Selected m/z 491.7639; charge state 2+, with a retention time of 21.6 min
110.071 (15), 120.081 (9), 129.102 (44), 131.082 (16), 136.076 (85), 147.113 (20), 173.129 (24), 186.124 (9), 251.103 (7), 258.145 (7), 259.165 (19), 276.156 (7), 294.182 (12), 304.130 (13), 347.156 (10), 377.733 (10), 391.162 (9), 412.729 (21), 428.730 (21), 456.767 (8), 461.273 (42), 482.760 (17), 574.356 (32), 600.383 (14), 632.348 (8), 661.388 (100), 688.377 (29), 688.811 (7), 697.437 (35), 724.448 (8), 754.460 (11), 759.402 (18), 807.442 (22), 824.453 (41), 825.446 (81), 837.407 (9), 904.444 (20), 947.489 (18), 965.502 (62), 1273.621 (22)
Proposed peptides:
* GTYSIGKEK, 99%
Calculated monoisotopic mass: 981.5131 Da
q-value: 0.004
Source protein: DNA cross-link repair 1A protein (DCLRE1A, Q6PJP8)
Location: 877-885
Measured neutral mass: 981.513 Da
Identified fragments: 147.113 -> y1 | 276.156 -> y2 | 461.273 -> y4 | 574.356 -> y5 | 661.388 -> y6 | 824.453 -> y7 | 412.729 -> y7++ | 129.102 -> y1-H2O | 258.145 -> y2-H2O | 304.130 -> b3-H2O | 391.162 -> b4-H2O | 131.082 -> a2 | 482.760 -> parent-H2O++ | 186.124 -> internal GK | 251.103 -> internal YS | 136.076 -> Y immonium

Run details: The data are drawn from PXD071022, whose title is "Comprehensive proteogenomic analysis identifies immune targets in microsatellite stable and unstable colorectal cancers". The sample was obtained from Homo sapiens. Which protease was used? None; the peptides were measured undigested. The instrument used was Orbitrap Ascend.